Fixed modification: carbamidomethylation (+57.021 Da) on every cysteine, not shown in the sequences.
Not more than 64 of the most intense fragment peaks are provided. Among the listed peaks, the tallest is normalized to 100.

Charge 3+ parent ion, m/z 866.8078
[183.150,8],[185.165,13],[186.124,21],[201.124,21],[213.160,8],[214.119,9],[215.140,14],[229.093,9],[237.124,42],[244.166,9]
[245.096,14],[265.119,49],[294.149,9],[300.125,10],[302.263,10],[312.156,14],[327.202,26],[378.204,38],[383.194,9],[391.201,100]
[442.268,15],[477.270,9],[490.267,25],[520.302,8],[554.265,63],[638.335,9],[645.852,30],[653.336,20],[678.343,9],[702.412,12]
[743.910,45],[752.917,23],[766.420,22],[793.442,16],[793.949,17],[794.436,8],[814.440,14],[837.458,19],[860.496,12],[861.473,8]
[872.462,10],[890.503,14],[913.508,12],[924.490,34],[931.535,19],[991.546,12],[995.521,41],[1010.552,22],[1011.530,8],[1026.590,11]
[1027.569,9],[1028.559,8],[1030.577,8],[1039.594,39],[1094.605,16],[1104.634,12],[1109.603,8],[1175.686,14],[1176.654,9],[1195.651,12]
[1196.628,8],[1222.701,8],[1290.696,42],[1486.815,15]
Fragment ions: 185.165 [int. LV-CO], 201.124 [int. TV], 213.160 [int. LV], 215.140 [int. IT], 237.124 [a2], 245.096 [int. PM(+15.99)], 265.119 [b2], 294.149 [y2], 327.202 [y3-CH4SO], 378.204 [b3], 391.201 [y3], 477.270 [b4], 490.267 [y4-CH4SO], 554.265 [y4], 645.852 [b12++], 653.336 [y5], 743.910 [b14-H2O++], 752.917 [b14++], 766.420 [y6], 793.442 [b15-H2O++], 793.949 [b15-NH3++], 837.458 [y7], 860.496 [y8-CH4SO], 890.503 [b8], 924.490 [y8], 991.546 [b9], 995.521 [y9], 1094.605 [y10], 1104.634 [b10], 1175.686 [b11], 1195.651 [y11], 1290.696 [b12], 1486.815 [b14-H2O]
Possible peptides:
  TYLVGDKITLADITVASALVYPM(+15.99)K	very strong
Formula: C119H196N26O36S; Theoretical neutral mass: 2597.4026 Da; Species: Ectocarpus siliculosus; Neutral mass: 2597.402 Da; Residues the ladder does not order: T1-Y2, G5-I8, M23-K24

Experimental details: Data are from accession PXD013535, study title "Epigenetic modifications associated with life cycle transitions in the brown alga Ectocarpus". organism=Ectocarpus siliculosus. Recorded for this sample: strain: Ec32; material: histones from isolated nuclei; extract: acid-extracted histones, SDS-PAGE gel band, protease digest. Digested with trypsin. Instrument = Q Exactive HF-X; fragmentation = HCD.